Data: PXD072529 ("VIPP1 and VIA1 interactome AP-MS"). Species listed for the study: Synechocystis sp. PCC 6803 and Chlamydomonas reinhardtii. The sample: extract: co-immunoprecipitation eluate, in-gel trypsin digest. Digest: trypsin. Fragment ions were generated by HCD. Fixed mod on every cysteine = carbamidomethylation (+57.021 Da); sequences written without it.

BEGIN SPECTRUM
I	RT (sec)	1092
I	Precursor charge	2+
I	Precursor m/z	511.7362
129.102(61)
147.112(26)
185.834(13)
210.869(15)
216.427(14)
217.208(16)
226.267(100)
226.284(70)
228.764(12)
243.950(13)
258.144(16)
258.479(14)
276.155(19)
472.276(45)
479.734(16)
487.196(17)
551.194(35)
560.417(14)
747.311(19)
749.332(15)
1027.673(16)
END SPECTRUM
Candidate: KCM(+15.99)DPVEK - fairly high, 90%
Calculated mass: 1021.4573 Da; Precursor error: +0.6 ppm; Share of listed intensity explained: 45%; Neutral mass: 1021.458 Da
Peak identities: 129.102 y1-H2O+; 147.112 y1+; 258.144 y2-H2O+; 276.155 y2+; 472.276 y4+; 479.734 precursor-CH4SO++; 487.196 b4-CH4SO+; 551.194 b4+; 747.311 b6+